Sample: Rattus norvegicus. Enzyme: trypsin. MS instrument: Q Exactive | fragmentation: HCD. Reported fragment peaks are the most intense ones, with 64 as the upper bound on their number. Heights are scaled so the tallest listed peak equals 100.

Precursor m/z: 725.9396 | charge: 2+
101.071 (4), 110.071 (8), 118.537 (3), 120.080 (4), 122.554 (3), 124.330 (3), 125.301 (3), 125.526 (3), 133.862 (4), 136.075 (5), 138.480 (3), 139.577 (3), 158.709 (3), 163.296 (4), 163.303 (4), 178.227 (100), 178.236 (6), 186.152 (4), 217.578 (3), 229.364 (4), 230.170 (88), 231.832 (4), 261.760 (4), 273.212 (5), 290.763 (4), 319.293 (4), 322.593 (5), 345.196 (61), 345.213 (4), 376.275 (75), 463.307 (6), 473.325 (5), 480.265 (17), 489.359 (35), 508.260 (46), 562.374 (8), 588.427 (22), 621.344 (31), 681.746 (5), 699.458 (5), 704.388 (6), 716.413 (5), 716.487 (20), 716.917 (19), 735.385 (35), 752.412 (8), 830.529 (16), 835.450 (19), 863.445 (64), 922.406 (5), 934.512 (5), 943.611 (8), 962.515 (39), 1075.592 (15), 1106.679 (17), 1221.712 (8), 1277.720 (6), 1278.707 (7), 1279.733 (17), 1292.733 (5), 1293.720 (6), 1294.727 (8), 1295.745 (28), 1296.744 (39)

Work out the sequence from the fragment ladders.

A neutral mass of 1449.865 Da follows from the precursor at m/z 725.9396 with charge 2+.

From a start of water plus a proton (19.018), the y ions read from the C-terminal end:
y1 376.275: +357.257 = K(+229.16)
y2 489.359: +113.084 = L/I
y3 588.427: +99.068 = V
y4 716.487: +128.060 = Q
y5 830.529: +114.042 = N
y6 943.611: +113.082 = L/I
y7 1106.679: +163.068 = Y
Last y ion to MH+: 344.19 = D with the terminal +229.16

b ions: N-terminus first, starting mass one proton (1.007):
b1 345.196: +344.189 = D with the terminal +229.16
b2 508.260: +163.064 = Y
b3 621.344: +113.084 = L/I
b4 735.385: +114.041 = N
b5 863.445: +128.060 = Q
b6 962.515: +99.070 = V
b7 1075.592: +113.077 = L/I
Remainder from the last b ion to MH+ minus water: 357.27 = K(+229.16)

Peptide match (+229.16)-DYLNQVIK(+229.16); calc. mass 1449.860 Da. The masses do not tell L from I, so that choice is not read from the ladders.

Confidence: firm, 99%
Matched peaks: {"imm. Q": 101.07, "imm. Y": 136.08, "cleaved tag": 230.17, "b1+": 345.20, "y1+": 376.28, "a2+": 480.27, "y2+": 489.36, "b2+": 508.26, "y3+": 588.43, "b3+": 621.34, "y4-NH3+": 699.46, "y4+": 716.49, "b4+": 735.39, "y5+": 830.53, "a5+": 835.45, "b5+": 863.45, "a6+": 934.51, "y6+": 943.61, "b6+": 962.52, "b7+": 1075.59, "y7+": 1106.68}